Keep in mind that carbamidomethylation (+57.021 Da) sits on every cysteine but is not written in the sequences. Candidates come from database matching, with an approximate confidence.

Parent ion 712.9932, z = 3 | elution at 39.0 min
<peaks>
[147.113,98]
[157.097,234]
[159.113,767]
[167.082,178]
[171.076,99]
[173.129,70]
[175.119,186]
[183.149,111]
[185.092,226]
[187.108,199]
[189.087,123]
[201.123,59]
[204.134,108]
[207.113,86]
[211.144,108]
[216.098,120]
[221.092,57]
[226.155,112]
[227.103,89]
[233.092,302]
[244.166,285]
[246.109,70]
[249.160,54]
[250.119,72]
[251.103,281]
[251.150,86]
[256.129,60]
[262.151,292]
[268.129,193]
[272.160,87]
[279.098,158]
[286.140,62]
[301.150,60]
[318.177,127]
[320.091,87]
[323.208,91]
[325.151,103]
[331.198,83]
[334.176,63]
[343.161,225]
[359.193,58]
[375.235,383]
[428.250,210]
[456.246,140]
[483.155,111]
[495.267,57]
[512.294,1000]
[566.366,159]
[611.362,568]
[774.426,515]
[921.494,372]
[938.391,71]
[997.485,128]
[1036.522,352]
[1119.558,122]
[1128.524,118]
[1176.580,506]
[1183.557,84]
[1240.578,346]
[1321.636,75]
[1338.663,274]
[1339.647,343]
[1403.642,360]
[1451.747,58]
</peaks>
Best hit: YDPSTGIYGM[Oxidation]DFYVHLSR
Reliability: 99%
Modifications: oxidation on M10
Formula: C97H137N23O30S
Calculated monoisotopic mass: 2135.9622 Da
Precursor error: -2.1 ppm
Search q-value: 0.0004
Order taken from the database: Y1-D2, P3-I7
Peak labels:
| m/z | ion |
|---|---|
| 157.097 | PS-CO internal |
| 167.082 | PS-H2O internal |
| 171.076 | ST-H2O internal |
| 173.129 | LS-CO internal |
| 175.119 | y_1+ |
| 185.092 | PS internal |
| 189.087 | ST internal |
| 201.123 | LS internal |
| 221.092 | YG internal |
| 246.109 | STG internal |
| 251.103 | a_2+ |
| 251.150 | HL internal |
| 262.151 | y_2+ |
| 268.129 | PST-H2O internal |
| 272.160 | TGI internal |
| 279.098 | b_2+ |
| 286.140 | PST internal |
| 320.091 | GM[Oxidation]D internal |
| 334.176 | GIY internal |
| 343.161 | PSTG internal |
| 359.193 | STGI internal |
| 375.235 | y_3+ |
| 456.246 | PSTGI internal |
| 483.155 | YGM[Oxidation]D internal |
| 495.267 | y_4-NH3+ |
| 512.294 | y_4+ |
| 611.362 | y_5+ |
| 774.426 | y_6+ |
| 921.494 | y_7+ |
| 1036.522 | y_8+ |
| 1119.558 | y_9-CH4SO+ |
| 1176.580 | y_10-CH4SO+ |
| 1183.557 | y_9+ |
| 1240.578 | y_10+ |
| 1339.647 | y_11-CH4SO+ |
| 1403.642 | y_11+ |

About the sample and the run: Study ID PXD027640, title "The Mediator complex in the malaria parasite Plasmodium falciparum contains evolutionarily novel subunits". Source species: Plasmodium falciparum 3D7. Sample conditions: strain: 3D7; genotype: PfMed31 HA-tagged; treatment: bait: PfMed31-HA. Proteolysis was carried out with trypsin. Instrument: Q Exactive.